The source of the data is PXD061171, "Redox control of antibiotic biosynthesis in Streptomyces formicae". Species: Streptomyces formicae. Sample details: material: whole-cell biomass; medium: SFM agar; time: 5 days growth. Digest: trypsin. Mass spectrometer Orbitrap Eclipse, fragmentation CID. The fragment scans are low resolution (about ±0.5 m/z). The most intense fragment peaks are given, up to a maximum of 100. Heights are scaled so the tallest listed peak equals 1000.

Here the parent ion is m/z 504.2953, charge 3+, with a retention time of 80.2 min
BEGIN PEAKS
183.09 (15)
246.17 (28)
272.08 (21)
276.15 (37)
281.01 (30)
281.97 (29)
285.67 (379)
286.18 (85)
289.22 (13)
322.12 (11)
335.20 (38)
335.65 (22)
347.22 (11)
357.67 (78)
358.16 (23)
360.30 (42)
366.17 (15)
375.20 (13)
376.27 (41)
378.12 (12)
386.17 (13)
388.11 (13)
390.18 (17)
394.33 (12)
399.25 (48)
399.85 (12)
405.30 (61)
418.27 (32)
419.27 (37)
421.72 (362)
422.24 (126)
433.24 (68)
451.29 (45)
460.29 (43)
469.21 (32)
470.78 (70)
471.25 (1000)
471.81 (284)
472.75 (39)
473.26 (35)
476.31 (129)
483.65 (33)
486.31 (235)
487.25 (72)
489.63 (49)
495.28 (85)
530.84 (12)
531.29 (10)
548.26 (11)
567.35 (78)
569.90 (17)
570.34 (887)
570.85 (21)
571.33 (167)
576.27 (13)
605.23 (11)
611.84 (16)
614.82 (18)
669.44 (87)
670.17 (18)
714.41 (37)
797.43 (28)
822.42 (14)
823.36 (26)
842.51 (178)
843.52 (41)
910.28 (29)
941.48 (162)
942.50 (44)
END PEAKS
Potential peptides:
* (tmtpro)-YVFQVPLANR: 0.99
Elemental formula: C65[13C]7H112N16[15N]2O17 | Calculated mass: 1509.8628 Da | Precursor error: +0.8 ppm | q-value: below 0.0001 | Protein: tRNA-dependent lipid II--amino acid ligase (KY5_4039, A0A291QC39) | Location: 175-184 | Species: Streptomyces formicae | Observed mass: 1509.864 Da | Residues whose order the peaks leave open: Y1-V2, A8-R10
Peak assignments: 360.30 [y3], 473.26 [y4], 570.34 [y5], 285.67 [y5++], 669.44 [y6], 335.20 [y6++], 797.43 [y7], 399.25 [y7++], 567.35 [b2], 714.41 [b3], 842.51 [b4], 421.72 [b4++], 941.48 [b5], 471.25 [b5++], 843.52 [b4 M+1], 942.50 [b5 M+1]